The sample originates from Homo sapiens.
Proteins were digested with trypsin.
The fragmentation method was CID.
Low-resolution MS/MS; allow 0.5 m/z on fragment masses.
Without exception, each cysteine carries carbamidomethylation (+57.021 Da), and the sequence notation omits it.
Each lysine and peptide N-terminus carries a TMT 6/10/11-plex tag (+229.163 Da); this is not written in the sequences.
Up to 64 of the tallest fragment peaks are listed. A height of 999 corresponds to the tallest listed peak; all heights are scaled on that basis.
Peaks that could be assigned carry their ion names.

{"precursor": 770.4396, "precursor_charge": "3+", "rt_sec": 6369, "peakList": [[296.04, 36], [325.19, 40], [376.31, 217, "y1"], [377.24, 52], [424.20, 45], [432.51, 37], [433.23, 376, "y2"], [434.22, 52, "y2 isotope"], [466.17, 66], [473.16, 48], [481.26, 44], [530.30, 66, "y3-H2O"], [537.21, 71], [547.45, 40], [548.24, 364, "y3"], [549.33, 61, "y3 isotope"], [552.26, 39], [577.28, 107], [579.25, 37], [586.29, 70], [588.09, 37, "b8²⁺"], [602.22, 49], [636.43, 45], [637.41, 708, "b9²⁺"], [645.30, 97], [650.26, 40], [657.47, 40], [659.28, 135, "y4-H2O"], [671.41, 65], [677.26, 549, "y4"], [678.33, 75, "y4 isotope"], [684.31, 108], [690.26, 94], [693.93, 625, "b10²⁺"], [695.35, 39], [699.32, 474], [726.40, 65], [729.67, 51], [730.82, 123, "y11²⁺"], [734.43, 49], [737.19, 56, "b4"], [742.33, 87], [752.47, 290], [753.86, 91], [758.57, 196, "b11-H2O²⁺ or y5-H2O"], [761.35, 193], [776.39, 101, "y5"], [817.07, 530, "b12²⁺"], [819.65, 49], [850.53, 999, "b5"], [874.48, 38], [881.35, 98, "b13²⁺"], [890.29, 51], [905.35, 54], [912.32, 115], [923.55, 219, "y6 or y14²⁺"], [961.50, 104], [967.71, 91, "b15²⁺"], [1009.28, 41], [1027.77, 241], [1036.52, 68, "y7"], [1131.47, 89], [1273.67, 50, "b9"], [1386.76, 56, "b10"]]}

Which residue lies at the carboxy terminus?
Lysine, written K.

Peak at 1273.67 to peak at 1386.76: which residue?
The gap is 113.09, which matches leucine or isoleucine (L/I), residue mass 113.08.

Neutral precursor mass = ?
2308.297 Da, calculated as (m/z − 1.00728) × 3.

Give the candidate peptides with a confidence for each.
FSCLIPLNVLFVEDGK 0.99

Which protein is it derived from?
AP-2 complex subunit beta (AP2B1, P63010), residues 816 to 831.